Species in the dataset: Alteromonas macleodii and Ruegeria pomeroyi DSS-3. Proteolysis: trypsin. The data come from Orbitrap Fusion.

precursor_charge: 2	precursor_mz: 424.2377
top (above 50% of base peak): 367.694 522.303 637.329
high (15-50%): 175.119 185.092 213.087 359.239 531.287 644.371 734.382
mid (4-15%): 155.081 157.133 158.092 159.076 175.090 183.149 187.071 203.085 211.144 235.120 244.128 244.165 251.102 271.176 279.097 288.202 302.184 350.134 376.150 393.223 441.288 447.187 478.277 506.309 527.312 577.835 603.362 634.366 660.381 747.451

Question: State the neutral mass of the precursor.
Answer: 846.461 Da, calculated as (m/z − 1.00728) × 2.

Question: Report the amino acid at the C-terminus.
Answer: It is arginine (R).

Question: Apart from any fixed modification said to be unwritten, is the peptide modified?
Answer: No reportable modification.

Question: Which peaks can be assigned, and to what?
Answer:
  175.119 y1
  288.202 y2
  359.239 y3
  522.303 y4
  637.329 y5
  734.382 y6
  367.694 y6(2+)
  211.144 b2
  158.092 y1-NH3
  271.176 y2-NH3
  183.149 a2
  185.092 PD-CO internal
  213.087 PD internal
  251.102 DY-CO internal
  279.097 DY internal
  350.134 DYA internal
  376.150 PDY internal
  447.187 PDYA internal

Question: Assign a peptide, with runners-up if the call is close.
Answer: LPDYALR (99%)